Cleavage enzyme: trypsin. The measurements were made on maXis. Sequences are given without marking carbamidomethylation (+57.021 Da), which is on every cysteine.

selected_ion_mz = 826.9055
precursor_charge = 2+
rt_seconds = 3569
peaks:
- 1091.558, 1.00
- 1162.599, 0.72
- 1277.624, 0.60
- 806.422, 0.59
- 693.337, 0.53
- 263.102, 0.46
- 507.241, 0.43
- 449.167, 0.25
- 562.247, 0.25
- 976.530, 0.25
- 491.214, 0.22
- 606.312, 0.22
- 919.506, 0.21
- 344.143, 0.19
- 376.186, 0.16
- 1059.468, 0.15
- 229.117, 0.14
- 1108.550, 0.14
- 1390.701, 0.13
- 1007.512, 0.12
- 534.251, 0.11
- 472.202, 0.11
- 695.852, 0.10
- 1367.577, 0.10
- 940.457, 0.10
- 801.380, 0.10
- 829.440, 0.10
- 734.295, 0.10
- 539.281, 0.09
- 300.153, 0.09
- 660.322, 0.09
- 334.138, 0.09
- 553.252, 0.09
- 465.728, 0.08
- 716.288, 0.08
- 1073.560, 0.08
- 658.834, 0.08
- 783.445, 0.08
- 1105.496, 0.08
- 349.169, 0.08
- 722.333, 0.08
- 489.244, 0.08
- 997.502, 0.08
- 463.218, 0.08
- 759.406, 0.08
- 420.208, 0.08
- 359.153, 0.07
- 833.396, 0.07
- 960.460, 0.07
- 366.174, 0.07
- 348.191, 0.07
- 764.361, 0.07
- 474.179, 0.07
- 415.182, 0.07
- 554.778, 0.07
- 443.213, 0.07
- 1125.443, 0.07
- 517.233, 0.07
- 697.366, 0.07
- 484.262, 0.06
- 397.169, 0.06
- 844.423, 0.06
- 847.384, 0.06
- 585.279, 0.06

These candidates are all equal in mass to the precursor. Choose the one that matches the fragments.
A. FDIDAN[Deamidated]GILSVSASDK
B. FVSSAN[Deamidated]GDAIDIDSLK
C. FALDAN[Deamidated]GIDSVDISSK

FDIDAN[Deamidated]GILSVSASDK, option A. Count of matched b and y ions: 20 for A, 1 for B and 0 for C.

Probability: 99%
Peak identities: y3 = 349.17; y4 = 420.21; y5 = 507.24; y6 = 606.31; y7 = 693.34; y8 = 806.42; y9 = 919.51; y10 = 976.53; y11 = 1091.56; y12 = 1162.60; y13 = 1277.62; y14 = 1390.70; y14 2+ = 695.85; b2 = 263.10; b3 = 376.19; b4 = 491.21; b5 = 562.25; b7 = 734.30; b8 = 847.38; b9 = 960.46; y11-H2O = 1073.56; b7-H2O = 716.29; a3 = 348.19; a4 = 463.22; a5 = 534.25; int. DI = 229.12; int. IDA = 300.15; int. DID = 344.14; int. DIDA = 415.18